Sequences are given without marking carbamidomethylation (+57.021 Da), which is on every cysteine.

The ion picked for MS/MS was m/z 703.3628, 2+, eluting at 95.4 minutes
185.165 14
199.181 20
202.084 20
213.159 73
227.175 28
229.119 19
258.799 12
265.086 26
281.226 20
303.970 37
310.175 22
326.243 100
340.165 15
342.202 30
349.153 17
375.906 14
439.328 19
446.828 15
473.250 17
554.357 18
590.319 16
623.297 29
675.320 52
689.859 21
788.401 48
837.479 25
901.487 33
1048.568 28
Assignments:
y2: 310.18
y5: 675.32
y6: 788.40
y7: 901.49
y8: 1048.57
b4-H2O: 340.17
NSF internal: 349.15
Putative peptide: GVNSFLIFM[Oxidation]AYK - 0.90
Modified residues: oxidation on M9 | Elemental formula: C67H100N14O17S | Monoisotopic mass: 1404.7112 Da | Mass error: -0.1 ppm | Matched intensity: 27% | Backbone bonds with an ion: 5 of 11 | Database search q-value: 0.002 | From protein: Dihydropyrimidinase-related protein 4 isoform X1 (dpysl4, A0A8M9Q8F2) | Position in protein: 261-272 | Protein's organism: Danio rerio | Observed mass: 1404.711 Da

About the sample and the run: Organism of origin: Danio rerio. The sample: material: photoreceptor outer segments (retina); genotype: wild type sibling; time: adult, 5 months; extract: sucrose gradient enriched outer segments. Peptides were produced with trypsin as the protease. Fragment spectra were generated by HCD and measured on Q Exactive HF.